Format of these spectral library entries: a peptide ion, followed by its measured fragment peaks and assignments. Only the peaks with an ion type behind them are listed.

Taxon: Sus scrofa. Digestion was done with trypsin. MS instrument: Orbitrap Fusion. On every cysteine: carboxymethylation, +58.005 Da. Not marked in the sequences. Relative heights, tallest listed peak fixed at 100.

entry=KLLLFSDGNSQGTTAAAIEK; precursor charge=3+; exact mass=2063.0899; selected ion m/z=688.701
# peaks
198.088[3] internal SQ-H2O;199.181[6] internal LL-CO;
216.098[7] internal SQ;227.176[6] internal LL;
233.165[5] internal LF-CO;242.187[5] b2+;
258.146[11] y2-H2O+;261.161[3] internal LF;
276.157[17] y2+;287.100[3] internal DGN;
315.168[5] internal TAAA;327.277[3] a3+;
337.262[6] b3-H2O+;338.248[3] b3-NH3+;
340.261[3] internal LLL;355.272[16] b3+;
374.133[6] internal SDGN;374.246[3] internal LLF;
389.242[15] y3+;422.235[3] y9-H2O++;
440.362[6] a4+;460.280[20] y4+;
468.358[31] b4+;486.264[9] b9-NH3++;
529.294[9] b10-H2O++;531.317[30] y5+;
538.298[14] b10++;587.433[7] a5+;
602.355[36] y6+;615.428[29] b5+;
630.838[3] b12++;702.460[7] b6+;
703.405[43] y7+;804.452[27] y8+;
817.487[11] b7+;843.463[27] y9-H2O+;
856.495[3] b8-H2O+;861.474[100] y9+;
874.510[15] b8+;970.536[3] b9-H2O+;
971.526[11] b9-NH3+;972.513[19] y10-NH3+;
988.552[28] b9+;989.547[30] b9+ isotope;
1057.573[10] b10-H2O+;1058.565[10] b10-NH3+;
1059.547[6] y11-NH3+;1075.585[14] b10+;
1076.579[15] b10+ isotope;1186.621[3] b11-NH3+;
1203.647[6] b11+;1260.661[4] b12+
Estimated probability: 99%